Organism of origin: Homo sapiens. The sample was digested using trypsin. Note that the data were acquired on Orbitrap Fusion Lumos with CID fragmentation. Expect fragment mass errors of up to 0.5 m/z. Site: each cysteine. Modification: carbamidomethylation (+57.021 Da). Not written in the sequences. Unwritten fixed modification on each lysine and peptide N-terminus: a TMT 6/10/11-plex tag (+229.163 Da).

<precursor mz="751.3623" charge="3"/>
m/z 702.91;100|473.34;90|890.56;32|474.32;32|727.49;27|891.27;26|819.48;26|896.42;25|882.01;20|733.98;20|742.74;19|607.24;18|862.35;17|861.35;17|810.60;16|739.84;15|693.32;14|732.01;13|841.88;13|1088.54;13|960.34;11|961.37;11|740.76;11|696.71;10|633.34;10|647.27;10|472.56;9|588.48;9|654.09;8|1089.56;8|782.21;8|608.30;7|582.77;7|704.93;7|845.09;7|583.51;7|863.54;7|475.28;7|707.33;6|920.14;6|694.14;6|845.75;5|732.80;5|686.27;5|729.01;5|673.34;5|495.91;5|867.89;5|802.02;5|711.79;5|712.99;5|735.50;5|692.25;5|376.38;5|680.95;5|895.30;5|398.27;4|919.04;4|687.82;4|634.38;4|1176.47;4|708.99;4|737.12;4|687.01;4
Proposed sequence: PAS(ph)PAQVQSSQDGGCPK
Probability: 98%
Molecular formula: C85[13C]8H153N24[15N]2O34PS | Calculated monoisotopic mass: 2251.0710 Da | Precursor mass error: -2.6 ppm | Share of listed intensity explained: 38% | Bond coverage: 9 of 16 | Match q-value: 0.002 | Source protein: RNA exonuclease 1 homolog (REXO1, Q8N1G1) | Protein positions: 356-372 | Stretches of unproven order: P1-A2, S3-Q6, S10-Q11, D12-G14
Fragment ions:
* 376.38 = y1
* 398.27 = b2
* 473.34 = y2
* 474.32 = y2 M+1
* 588.48 = b9(2+)
* 633.34 = y3
* 634.38 = y3 M+1
* 647.27 = y10(2+) or b11-H3PO4(2+)
* 673.34 = y4-NH3
* 696.71 = y11(2+)
* 810.60 = b14(2+)
* 841.88 = b15-H3PO4(2+)
* 861.35 = b6
* 862.35 = y6
* 863.54 = y6 M+1
* 890.56 = b15(2+)
* 960.34 = b7
* 1088.54 = b8
* 1089.56 = b8 M+1